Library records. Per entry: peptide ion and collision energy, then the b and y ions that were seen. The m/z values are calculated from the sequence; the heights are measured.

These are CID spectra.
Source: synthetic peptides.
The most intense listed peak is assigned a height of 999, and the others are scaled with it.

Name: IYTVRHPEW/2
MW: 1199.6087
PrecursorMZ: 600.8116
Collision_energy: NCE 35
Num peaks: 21
205.0972 40 y1
277.1547 80 b2
334.1397 20 y2
378.2024 50 b3
385.7190 20 b6^2
412.2141 10 y6^2
431.1925 480 y3
434.2454 30 b7^2
462.7379 270 y7^2
477.2708 30 b4
498.7667 999 b8^2
544.2696 240 y8^2
568.2514 70 y4
633.3719 200 b5
724.3525 140 y5
770.4308 839 b6
823.4210 100 y6
867.4835 30 b7
924.4686 410 y7
996.5261 70 b8
1087.5320 30 y8

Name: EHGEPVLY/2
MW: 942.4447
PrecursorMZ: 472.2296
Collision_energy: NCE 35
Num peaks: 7
182.0812 410 y1
295.1652 370 y2
381.6927 350 b7^2
453.1729 40 b4
491.2864 50 y4
649.2940 420 b6
762.3781 999 b7

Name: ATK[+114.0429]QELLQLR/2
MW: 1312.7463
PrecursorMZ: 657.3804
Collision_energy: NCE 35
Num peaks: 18
288.2030 200 y2
321.7185 20 y5^2
415.2299 190 b3
416.2616 519 y3
529.3456 460 y4
543.2885 110 b4
570.3246 10 b9^2
571.3380 999 y8^2
621.8619 170 y9^2
642.4297 290 y5
672.3311 50 b5
771.4723 390 y6
785.4152 170 b6
898.4993 240 b7
899.5309 639 y7
1026.5579 140 b8
1139.6418 150 b9
1141.6688 30 y8

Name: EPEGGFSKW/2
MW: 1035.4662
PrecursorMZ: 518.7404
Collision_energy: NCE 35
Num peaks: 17
205.0972 999 y1
227.1026 10 b2
312.6606 20 y5^2
333.1921 300 y2
356.1452 20 b3
405.6927 150 y7^2
416.6954 130 b8^2
420.2242 859 y3
454.2191 80 y8^2
470.1881 30 b5
567.2925 250 y4
617.2566 30 b6
624.3140 180 y5
681.3355 310 y6
704.2886 10 b7
810.3781 70 y7
832.3835 120 b8

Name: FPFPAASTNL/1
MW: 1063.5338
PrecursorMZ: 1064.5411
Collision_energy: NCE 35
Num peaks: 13
392.1969 60 b3
434.2245 10 y4
489.2496 70 b4
505.2617 30 y5
560.2867 150 b5
576.2988 20 y6
631.3239 290 b6
673.3515 999 y7
718.3559 60 b7
819.4036 60 b8
820.4199 320 y8
917.4727 90 y9
933.4465 250 b9

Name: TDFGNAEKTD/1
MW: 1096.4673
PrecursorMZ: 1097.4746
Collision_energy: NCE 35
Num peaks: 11
363.1874 40 y3
492.2300 40 y4
535.2147 20 b5
563.2672 40 y5
606.2518 50 b6
677.3101 30 y6
734.3315 50 y7
735.2944 180 b7
863.3893 190 b8
881.4000 999 y8
964.4371 509 b9